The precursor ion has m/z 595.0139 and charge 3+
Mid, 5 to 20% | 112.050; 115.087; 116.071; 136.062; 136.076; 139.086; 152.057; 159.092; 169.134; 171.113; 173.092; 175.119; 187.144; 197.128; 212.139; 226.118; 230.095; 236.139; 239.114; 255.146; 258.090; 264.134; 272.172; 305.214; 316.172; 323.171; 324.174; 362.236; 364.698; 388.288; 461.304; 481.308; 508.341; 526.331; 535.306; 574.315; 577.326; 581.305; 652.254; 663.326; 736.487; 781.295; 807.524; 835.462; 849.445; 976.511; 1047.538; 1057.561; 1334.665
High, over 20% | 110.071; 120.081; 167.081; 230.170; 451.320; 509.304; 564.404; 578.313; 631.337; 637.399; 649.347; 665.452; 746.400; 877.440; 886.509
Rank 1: (+304.21)-GETGPMVAATLK(+304.21) - confident, 99%
Formula: C66[13C]14H137N15[15N]4O23S | Calculated mass: 1782.0207 Da | Precursor mass error: -0.4 ppm | Backbone bonds with an ion: 9 of 11 | Protein: Ryanodine receptor 2 (Ryr2, B0LPN4) | Organism: Rattus norvegicus
Annotation:
451.320  y1+
649.347  b4+
877.440  b6+
746.400  b5+
564.404  y2+
665.452  y3+
631.337  b4-H2O+
976.511  b7+
305.214  cleaved tag
362.236  b1+
736.487  y4+
849.445  a6+
807.524  y5+
574.315  b3-H2O+
171.113  internal-VA
1047.538  b8+
173.092  internal-AT
Further peaks fit a co-eluting peptide: (+304.21)-THNSALEYNIFEGMEC(+57.02)R, charge 4, m/z 594.53; its peaks: y1+ 175.119, y5+ 652.254, y6+ 781.295, b7+ 1057.561, b9+ 1334.665

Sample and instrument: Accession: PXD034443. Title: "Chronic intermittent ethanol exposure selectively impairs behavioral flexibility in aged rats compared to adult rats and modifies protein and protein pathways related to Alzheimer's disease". Sample origin: Rattus norvegicus. The sample: material: hippocampus; time: young adult (8 weeks old at start); extract: phosphopeptide enrichment; tmt mix: ethanol gavage and water gavage rats; fraction: 10. The enzyme used for digestion was trypsin. The instrument was Q Exactive HF.